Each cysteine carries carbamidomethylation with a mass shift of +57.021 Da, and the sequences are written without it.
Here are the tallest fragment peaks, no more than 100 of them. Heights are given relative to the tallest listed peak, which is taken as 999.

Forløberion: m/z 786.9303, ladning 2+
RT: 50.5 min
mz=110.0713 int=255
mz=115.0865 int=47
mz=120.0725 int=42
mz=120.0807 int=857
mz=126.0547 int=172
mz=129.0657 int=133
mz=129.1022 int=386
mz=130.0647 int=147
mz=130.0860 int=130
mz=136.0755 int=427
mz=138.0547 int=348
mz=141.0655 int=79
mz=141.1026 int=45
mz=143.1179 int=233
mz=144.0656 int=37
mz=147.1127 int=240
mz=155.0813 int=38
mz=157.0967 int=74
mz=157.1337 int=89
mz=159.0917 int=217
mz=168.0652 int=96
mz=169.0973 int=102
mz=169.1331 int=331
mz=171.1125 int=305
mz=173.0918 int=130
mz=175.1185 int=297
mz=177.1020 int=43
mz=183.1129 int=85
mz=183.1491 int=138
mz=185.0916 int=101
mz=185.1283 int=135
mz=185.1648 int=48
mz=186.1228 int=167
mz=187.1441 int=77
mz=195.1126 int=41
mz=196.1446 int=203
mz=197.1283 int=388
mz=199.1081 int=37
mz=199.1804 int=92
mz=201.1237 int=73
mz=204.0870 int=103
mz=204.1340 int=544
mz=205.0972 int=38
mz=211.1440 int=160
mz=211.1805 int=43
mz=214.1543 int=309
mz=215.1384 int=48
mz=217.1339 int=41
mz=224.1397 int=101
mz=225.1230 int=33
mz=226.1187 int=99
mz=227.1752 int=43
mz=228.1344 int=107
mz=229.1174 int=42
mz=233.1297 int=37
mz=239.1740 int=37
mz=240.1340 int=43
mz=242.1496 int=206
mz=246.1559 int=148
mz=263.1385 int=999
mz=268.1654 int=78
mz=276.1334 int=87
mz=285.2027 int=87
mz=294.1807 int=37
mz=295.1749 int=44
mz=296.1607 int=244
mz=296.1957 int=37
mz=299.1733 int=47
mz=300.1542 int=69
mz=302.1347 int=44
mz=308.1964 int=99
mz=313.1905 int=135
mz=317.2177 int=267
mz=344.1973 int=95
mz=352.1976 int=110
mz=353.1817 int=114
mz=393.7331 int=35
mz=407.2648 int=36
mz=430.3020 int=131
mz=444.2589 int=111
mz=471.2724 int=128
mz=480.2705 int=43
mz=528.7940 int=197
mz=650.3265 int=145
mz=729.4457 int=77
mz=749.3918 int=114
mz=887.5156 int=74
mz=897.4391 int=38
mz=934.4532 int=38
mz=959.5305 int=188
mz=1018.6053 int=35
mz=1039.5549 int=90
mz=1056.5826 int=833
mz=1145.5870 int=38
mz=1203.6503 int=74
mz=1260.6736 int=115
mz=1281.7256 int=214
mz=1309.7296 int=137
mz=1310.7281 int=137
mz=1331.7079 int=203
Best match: QLAGFPPLVFAGEAR (prob. 99%)
Molecular formula: C74H113N19O19; Monoisotopic mass: 1571.8460 Da; Mass error: +0.0 ppm; Share of listed intensity explained: 32%; Backbone bonds with an ion: 9 of 14
Identified fragments: y1+ (175.1185), y2+ (246.1559), y6+ (650.3265), y7+ (749.3918), y9+ (959.5305), y9++ (480.2705), y10+ (1056.5826), y10++ (528.7940), y11+ (1203.6503), y12+ (1260.6736), y13+ (1331.7079), b2+ (242.1496), b3+ (313.1905), y10-NH3+ (1039.5549), b2-H2O+ (224.1397), b2-NH3+ (225.1230), b3-H2O+ (295.1749), b3-NH3+ (296.1607), b4-H2O+ (352.1976), b4-NH3+ (353.1817), a2+ (214.1543), int(AGF) (276.1334), int(PPL) (308.1964), int(PPLV) (407.2648), Imm-F (120.0807)

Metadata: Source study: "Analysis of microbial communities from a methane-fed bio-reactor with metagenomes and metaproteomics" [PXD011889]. The sample: organism: bioreactor microbial community (Methylocystis, Pseudoxanthomonas, Meiothermus); treatment: methane with selenate as electron acceptor. Protease for the digest: trypsin. Mass spectrometer Q Exactive Plus, fragmentation HCD.